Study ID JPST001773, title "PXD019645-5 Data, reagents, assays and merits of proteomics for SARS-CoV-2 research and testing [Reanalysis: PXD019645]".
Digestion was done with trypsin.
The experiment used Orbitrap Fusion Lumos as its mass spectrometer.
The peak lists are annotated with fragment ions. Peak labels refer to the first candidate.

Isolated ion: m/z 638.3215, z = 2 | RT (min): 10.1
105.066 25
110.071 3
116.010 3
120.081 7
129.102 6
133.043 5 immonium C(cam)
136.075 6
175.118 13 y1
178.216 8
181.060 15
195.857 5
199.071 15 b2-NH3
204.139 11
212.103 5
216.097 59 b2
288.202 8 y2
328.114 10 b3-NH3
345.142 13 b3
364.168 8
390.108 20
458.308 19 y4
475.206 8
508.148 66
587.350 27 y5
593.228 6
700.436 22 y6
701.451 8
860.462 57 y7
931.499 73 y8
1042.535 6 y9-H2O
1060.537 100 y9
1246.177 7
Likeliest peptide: SQEAC[Carbamidomethyl]LEAVLR
Assignment confidence: firm, 99%
Modifications: carbamidomethylation on C5
Elemental formula: C52H90N16O19S
Monoisotopic mass: 1274.6289 Da
Explained intensity: 66%
Cleavages seen: 8 of 10
Stretches of unproven order: S1-Q2, A8-V9